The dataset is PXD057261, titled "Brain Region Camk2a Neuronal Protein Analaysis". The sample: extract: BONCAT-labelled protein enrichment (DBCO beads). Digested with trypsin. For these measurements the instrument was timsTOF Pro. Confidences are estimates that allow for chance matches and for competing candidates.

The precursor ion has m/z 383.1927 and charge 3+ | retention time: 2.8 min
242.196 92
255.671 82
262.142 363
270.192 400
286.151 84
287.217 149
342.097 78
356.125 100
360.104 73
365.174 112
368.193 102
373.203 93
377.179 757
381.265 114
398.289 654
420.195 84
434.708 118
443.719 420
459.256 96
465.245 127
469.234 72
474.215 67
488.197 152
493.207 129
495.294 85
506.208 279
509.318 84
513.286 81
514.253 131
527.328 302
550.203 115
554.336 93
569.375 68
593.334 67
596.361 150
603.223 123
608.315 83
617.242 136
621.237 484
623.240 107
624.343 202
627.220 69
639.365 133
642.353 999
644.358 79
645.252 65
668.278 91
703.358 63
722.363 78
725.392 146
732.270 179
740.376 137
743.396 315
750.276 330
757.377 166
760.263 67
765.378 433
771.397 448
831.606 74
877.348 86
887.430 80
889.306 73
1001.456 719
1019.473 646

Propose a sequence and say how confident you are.
RIKEDEDDK [high, 99%]

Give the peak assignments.
262.142	y2
506.208	y4
621.237	y5
750.276	y6
270.192	b2
398.289	b3
527.328	b4
642.353	b5
771.397	b6
443.719	b7++
1001.456	b8
488.197	y4-H2O
603.223	y5-H2O
732.270	y6-H2O
381.265	b3-NH3
509.318	b4-H2O
624.343	b5-H2O
434.708	b7-H2O++
242.196	a2
360.104	internal DED

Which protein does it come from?
Endoplasmin (Hsp90b1, P08113), residues 700 to 708.

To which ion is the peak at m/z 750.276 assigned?
m/z 750.276 is identified as y6, representing the last 6 residues (EDEDDK), charge 1+.

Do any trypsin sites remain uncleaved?
Cleavage was missed after R1 and K3, for a total of 2.